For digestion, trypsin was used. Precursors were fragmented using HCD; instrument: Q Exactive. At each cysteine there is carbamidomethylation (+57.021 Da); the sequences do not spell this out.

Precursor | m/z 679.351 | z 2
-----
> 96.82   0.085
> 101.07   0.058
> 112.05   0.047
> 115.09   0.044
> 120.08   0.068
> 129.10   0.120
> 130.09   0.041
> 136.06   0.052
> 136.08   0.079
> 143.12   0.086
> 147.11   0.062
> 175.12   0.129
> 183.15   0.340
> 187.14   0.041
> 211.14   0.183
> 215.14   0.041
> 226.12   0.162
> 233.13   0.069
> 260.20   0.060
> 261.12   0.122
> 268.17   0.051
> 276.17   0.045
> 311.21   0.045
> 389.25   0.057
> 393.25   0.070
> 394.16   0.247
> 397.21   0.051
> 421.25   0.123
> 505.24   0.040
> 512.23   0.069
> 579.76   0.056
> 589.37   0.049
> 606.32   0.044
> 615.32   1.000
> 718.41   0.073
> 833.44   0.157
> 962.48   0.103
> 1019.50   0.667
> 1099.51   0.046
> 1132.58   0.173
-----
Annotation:
  175.12 y1
  276.17 y2
  389.25 y3
  589.37 y5
  718.41 y6
  833.44 y7
  962.48 y8
  1019.50 y9
  1132.58 y10
  615.32 y11++
  226.12 b3
  606.32 y11-H2O++
  101.07 a2
  183.15 internal PL-CO
  187.14 internal LT-CO
  211.14 internal PL
  215.14 internal LT
  268.17 internal PLG
  397.21 internal PLGE
  512.23 internal PLGED
Sequences that fit: {"GAPLGEDETVLTR": "99%"}
Modified residues: none; Elemental formula: C57H96N16O22; Theoretical neutral mass: 1356.6885 Da; Explained intensity: 69%; Observed mass: 1356.687 Da; Termini: one end was not made by the enzyme; Order not shown by the fragments: G1-A2, T9-V10